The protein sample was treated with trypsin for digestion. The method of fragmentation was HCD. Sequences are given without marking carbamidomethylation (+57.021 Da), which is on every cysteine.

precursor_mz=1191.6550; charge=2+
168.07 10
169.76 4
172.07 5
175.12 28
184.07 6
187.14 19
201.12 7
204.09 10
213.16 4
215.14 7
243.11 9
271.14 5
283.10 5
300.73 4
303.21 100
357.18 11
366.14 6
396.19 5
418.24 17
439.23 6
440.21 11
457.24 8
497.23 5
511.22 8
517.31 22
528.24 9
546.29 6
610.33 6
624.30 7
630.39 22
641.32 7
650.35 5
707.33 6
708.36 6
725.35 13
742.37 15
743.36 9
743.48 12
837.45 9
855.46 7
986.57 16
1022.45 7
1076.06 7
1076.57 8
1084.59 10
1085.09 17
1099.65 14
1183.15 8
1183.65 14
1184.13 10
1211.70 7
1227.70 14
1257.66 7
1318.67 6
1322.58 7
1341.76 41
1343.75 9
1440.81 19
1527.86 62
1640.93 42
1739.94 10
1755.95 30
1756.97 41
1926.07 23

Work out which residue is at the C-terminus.
R = arginine.

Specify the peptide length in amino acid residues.
22 residues long.

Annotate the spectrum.
175.12 y1
303.21 y2
418.24 y3
517.31 y4
630.39 y5
743.48 y6
986.57 y8
1099.65 y9
1227.70 y10
1341.76 y11
1440.81 y12
1527.86 y13
1640.93 y14
1755.95 y15
1926.07 y17
1084.59 y20(2+)
215.14 b2
457.24 b5
742.37 b8
855.46 b9
439.23 b5-H2O
440.21 b5-NH3
497.23 b6-NH3
610.33 b7-NH3
725.35 b8-NH3
837.45 b9-H2O
187.14 a2
1183.15 prec-NH3(2+)
172.07 int. GN
201.12 int. IS
213.16 int. IV
243.11 int. NQ
357.18 int. LNE
1085.09 y20(2+) 13C
1183.65 prec-NH3(2+) 13C

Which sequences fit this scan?
TIGNAGLDISVNQLNEIIVDKR
Match probability: 0.99

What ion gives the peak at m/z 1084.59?
Peak at m/z 1084.59, assigned y20(2+): the last 20 residues (GNAGLDISVNQLNEIIVDKR), charge 2+.

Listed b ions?
b2, b5, b8 and b9.

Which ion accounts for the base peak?
At m/z 303.21: y2, corresponding to the last 2 residues (KR), charge 1+.